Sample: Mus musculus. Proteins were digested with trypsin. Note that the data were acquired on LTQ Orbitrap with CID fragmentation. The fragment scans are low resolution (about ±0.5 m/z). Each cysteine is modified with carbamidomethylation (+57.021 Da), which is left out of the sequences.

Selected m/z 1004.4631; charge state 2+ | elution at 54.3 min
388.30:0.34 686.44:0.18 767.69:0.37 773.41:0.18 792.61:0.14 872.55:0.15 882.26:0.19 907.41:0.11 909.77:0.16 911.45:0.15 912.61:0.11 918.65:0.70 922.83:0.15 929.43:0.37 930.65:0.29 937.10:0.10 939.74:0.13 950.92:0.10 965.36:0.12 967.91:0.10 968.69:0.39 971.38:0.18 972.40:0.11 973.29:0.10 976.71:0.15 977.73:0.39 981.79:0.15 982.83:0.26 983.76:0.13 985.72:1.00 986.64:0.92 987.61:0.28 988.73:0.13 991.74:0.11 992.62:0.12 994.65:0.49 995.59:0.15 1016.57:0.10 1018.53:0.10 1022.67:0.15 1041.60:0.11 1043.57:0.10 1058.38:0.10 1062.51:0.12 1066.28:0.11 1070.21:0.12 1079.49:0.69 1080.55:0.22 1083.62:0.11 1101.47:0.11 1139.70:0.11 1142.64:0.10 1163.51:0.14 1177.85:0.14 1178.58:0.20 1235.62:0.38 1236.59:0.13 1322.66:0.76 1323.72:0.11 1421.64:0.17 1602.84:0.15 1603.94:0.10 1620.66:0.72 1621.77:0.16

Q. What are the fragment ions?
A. y(4) 388.30 | y(8) 792.61 | y(9) 907.41 | y(10) 1022.67 | y(11) 1079.49 | y(12) 1178.58 | y(13) 1235.62 | y(14) 1322.66 | y(15) 1421.64 | y(19)^2 918.65 | b(7) 686.44 | b(8) 773.41 | b(10) 929.43 | b(12) 1101.47 | b(17) 1620.66 | y(11)-17 1062.51 | b(10)-18 911.45 | b(12)-18 1083.62 | b(17)-18 1602.84 | b(10)-18 iso1 912.61 | y(11) iso1 1080.55 | y(13) iso1 1236.59 | y(14) iso1 1323.72 | b(17)-18 iso1 1603.94 | b(17) iso1 1621.77

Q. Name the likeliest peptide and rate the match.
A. GDPETSVSGVGDDFSGLPSGK
Assignment confidence: confident, 99%